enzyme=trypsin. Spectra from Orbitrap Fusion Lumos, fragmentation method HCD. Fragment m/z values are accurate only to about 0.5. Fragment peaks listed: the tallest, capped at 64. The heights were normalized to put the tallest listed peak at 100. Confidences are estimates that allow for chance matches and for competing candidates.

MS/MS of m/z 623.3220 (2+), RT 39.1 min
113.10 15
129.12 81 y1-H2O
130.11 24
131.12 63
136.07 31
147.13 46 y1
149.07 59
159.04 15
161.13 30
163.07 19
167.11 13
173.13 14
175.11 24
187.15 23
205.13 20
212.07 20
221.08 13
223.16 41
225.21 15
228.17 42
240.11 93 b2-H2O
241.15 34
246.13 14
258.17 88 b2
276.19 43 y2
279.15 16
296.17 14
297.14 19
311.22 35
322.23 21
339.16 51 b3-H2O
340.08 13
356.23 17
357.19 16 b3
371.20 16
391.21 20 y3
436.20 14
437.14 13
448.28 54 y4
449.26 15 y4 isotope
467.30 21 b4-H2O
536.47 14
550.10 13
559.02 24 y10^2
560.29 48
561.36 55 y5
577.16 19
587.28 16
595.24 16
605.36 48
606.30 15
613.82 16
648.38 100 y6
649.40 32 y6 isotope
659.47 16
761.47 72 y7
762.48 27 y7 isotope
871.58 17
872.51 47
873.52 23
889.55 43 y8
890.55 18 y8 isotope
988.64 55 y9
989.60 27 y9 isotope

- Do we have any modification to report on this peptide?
  No, nothing to report.

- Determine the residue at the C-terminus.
  K, lysine.

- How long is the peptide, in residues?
  A total of 11 residues.

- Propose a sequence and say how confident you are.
  EQVQLSLGDEK
Confidence: 99%
Other contenders: n/a

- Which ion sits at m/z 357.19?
  At m/z 357.19 the ion is b3, which denotes the first 3 residues (EQV), charge 1+.

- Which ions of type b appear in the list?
  b2 and b3.

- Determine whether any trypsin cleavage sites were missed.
  Count: 0.